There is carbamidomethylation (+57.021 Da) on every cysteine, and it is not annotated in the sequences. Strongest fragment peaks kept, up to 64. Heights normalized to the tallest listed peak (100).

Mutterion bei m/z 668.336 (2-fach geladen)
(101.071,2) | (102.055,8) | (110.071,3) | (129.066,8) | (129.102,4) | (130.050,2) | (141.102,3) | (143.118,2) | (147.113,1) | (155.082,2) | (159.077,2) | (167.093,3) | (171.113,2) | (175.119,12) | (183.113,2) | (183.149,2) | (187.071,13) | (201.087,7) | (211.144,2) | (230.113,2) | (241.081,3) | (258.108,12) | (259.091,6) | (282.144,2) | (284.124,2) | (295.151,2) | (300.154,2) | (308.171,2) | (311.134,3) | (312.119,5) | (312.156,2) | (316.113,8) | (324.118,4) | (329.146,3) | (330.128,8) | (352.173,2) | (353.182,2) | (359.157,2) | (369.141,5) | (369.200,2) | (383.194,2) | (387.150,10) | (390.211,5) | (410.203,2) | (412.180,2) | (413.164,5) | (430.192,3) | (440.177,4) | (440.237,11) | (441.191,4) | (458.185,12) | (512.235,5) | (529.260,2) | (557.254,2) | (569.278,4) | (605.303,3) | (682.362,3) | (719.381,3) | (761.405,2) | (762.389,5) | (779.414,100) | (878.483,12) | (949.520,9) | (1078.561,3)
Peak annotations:
175.119 → y1
369.200 → y3
440.237 → y4
569.278 → y5
682.362 → y6
779.414 → y7
390.211 → y7 2+
878.483 → y8
949.520 → y9
1078.561 → y10
129.066 → b2
258.108 → b3
387.150 → b4
458.185 → b5
557.254 → b6
295.151 → y2-NH3
352.173 → y3-NH3
761.405 → y7-H2O
762.389 → y7-NH3
369.141 → b4-H2O
440.177 → b5-H2O
101.071 → a2
230.113 → a3
359.157 → a4
430.192 → a5
529.260 → a6
143.118 → int. AV-CO
159.077 → int. GE-CO
171.113 → int. AV
183.149 → int. PL-CO
187.071 → int. GE
201.087 → int. EA
211.144 → int. PL
241.081 → int. EE-H2O
259.091 → int. EE
282.144 → int. EAV-H2O
300.154 → int. EAV
312.119 → int. EEA-H2O
316.113 → int. GEE
330.128 → int. EEA
605.303 → int. PLEAGH
102.055 → immonium E
110.071 → immonium H
Leading candidate: AGEEAVPLEAGHR (0.99)
Modifications: none; Formula: C56H90N18O20; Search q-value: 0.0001; From protein: Peptidase E (pepE, P0A7C7); Observed mass: 1334.657 Da; Order taken from the database: A1-G2, G11-H12

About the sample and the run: The analysed material came from Escherichia coli. Proteins were digested with trypsin. MS instrument: Q Exactive | fragmentation: HCD.